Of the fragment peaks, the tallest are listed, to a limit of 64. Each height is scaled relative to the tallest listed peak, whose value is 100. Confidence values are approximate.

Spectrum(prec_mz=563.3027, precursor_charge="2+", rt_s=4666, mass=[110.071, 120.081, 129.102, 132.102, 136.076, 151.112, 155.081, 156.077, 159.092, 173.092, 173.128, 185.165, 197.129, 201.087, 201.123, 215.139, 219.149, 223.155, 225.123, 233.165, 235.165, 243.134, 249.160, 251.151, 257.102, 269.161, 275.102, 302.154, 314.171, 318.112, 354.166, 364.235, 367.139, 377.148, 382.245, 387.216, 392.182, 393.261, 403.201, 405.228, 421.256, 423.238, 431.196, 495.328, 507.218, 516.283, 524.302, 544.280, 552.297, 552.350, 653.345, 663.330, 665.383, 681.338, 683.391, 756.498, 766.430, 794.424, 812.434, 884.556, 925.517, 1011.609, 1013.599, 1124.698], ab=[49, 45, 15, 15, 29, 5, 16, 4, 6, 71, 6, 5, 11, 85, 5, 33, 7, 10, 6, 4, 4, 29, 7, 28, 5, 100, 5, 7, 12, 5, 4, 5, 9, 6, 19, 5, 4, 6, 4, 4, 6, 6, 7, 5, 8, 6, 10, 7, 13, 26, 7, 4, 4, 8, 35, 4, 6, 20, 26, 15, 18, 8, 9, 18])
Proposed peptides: {"AELEMGLLHL": "99%"}
Mods: none
Chemical formula: C50H84N12O15S
Theoretical neutral mass: 1124.5900 Da
Explained intensity: 63%
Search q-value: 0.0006
Protein match: Cytoplasmic dynein 1 heavy chain 1 (DYNC1H1, Q14204)
Protein positions: 187-196
Taxon: Homo sapiens
Measured neutral mass: 1124.591 Da
Peak labels: immonium H at 110.071, y1 at 132.102, a2 at 173.092, b2 at 201.087, EL-CO internal at 215.139, EL-H2O internal at 225.123, EL internal at 243.134, y2-H2O at 251.151, y2 at 269.161, MGL internal at 302.154, b3 at 314.171, EMG internal at 318.112, y3-H2O at 364.235, y3 at 382.245, GLLH internal at 421.256, LEMG internal at 431.196, y4 at 495.328, y5 at 552.350, y6 at 683.391, y7-H2O at 794.424, y7 at 812.434, y8 at 925.517

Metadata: Taxon: Homo sapiens. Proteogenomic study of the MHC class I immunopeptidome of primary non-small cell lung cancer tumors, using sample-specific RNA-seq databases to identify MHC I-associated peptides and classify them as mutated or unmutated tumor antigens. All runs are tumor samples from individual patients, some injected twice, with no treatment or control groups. Sample conditions: material: lung tumor tissue; clinical group: non-small cell lung carcinoma; extract: MHC class I immunoprecipitation (W6/32), eluted peptides. These are peptides measured without any protease digest. Run on orbitrap.